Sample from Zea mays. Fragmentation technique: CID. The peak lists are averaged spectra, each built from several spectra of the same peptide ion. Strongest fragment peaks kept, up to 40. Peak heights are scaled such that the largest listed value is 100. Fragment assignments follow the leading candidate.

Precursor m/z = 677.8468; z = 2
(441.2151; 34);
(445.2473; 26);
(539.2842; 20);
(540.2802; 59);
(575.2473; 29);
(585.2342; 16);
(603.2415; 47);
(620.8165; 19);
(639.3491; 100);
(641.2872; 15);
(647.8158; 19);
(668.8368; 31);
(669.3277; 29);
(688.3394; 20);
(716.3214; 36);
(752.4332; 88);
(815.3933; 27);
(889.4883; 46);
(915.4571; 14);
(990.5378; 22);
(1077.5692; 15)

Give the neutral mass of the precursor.
A neutral mass of 1353.679 Da follows from (m/z − 1.00728) × 2.

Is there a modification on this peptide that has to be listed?
Modifications to report: none.

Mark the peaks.
441.22 = y3+, 445.25 = y7++, 539.28 = y9++, 540.28 = y4+, 575.25 = a6+, 585.23 = b6-H2O+, 603.24 = b6+, 620.82 = y10++, 639.35 = y5+, 668.84 = prec-H2O++, 669.33 = prec-NH3++, 688.34 = a7+, 716.32 = b7+, 752.43 = y6+, 815.39 = b8+, 889.49 = y7+, 990.54 = y8+, 1077.57 = y9+

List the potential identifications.
* GGYSTHIVVHER (high)

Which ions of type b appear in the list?
b6, b7 and b8.

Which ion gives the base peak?
m/z 639.3491 is labelled y5+, which refers to the last 5 residues (VVHER), charge 1+.

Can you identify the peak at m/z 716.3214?
m/z 716.3214: b7+, the first 7 residues (GGYSTHI), charge 1+.